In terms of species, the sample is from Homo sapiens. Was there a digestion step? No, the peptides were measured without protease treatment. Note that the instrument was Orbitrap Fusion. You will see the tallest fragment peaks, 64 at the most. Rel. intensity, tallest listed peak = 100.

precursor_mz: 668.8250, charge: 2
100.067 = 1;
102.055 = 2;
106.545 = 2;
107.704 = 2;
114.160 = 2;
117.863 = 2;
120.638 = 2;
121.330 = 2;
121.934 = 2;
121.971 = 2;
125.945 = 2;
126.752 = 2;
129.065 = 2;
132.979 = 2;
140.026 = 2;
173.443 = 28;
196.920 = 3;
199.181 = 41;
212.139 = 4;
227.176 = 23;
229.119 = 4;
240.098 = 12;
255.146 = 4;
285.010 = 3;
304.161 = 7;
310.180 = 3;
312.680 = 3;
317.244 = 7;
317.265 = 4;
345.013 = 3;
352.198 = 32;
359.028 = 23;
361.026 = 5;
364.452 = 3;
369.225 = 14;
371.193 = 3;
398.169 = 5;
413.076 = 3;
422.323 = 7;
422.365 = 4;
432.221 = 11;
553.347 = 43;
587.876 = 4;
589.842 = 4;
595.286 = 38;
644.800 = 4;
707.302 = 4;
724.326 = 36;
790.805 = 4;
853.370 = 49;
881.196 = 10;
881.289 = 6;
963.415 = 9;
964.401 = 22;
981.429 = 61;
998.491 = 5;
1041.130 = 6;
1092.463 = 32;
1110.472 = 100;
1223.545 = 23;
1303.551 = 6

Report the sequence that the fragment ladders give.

With m/z 668.8250 and charge 2+, the precursor has a neutral mass of 1335.635 Da.

Take water plus a proton (19.018) as the start and read the y series from the C-terminus:
y2 304.161: +285.143 = a gap that fits E + R, or V + W (order open)
y3 432.221: +128.060 = Q
y4 595.286: +163.065 = Y
y5 724.326: +129.040 = E
y6 853.370: +129.044 = E
y7 981.429: +128.059 = Q
y8 1110.472: +129.043 = E
y9 1223.545: +113.073 = L/I
From the last y ion to the intact peptide (MH+): 113.10 = L/I

Partial sequence: LLEQEEYQ(285.143 Da). Read L as L or I.

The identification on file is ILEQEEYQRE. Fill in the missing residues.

285.143 Da is RE, whose residues add up to 285.144.
The peptide's calculated mass is 1335.631 Da.

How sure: 99%
Labelled peaks: imm(E) (102.055); a2 (199.181); b2 (227.176); y2 (304.161); internal LEQ (371.193); y3 (432.221); y4 (595.286); y5-NH3 (707.302); y5 (724.326); y6 (853.370); y7-H2O (963.415); y7-NH3 (964.401); y7 (981.429); y8-H2O (1092.463); y8 (1110.472); y9 (1223.545)